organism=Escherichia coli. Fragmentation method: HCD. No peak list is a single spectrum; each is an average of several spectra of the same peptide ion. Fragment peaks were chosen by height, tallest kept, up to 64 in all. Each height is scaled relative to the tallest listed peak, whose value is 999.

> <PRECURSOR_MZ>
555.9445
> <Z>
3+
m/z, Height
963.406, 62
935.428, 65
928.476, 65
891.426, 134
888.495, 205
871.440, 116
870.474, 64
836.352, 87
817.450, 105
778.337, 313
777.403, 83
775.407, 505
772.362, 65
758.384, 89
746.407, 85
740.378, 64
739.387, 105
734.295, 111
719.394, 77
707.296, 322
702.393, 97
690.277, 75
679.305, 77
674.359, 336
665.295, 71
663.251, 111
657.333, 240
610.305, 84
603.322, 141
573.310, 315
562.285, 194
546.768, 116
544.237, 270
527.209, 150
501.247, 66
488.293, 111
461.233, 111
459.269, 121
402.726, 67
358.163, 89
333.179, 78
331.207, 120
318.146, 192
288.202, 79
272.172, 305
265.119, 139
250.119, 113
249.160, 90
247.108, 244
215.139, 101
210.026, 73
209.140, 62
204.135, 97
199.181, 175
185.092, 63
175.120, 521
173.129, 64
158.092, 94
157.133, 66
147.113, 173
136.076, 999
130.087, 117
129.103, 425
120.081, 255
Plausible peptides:
#1 KGS[Formyl]ENYALTTNQGVR | 0.95
Chemical formula: C69H112N22O26; Theoretical neutral mass: 1664.8118 Da; Explained intensity: 50%; Protein's organism: Escherichia coli; Order not fixed by the main ion series: K1-N5, G13-V14
Explained peaks: imm(Y) 136.076 | y(1)+ 175.120 | y(7)+ 775.407 | y(6)+ 674.359 | b(6)+ 707.296 | y(5)+ 573.310 | b(7)+ 778.337 | b(5)+ 544.237 | y(6)-NH3+ 657.333 | y(8)+ 888.495 | b(5)-NH3+ 527.209 | b(8)+ 891.426 | y(4)+ 459.269 | y(3)+ 331.207 | internal LT 215.139 | y(1)-NH3+ 158.092 | y(7)-NH3+ 758.384 | y(11)-NH3++ 610.305 | a(6)+ 679.305 | b(6)-NH3+ 690.277 | y(8)-H2O+ 870.474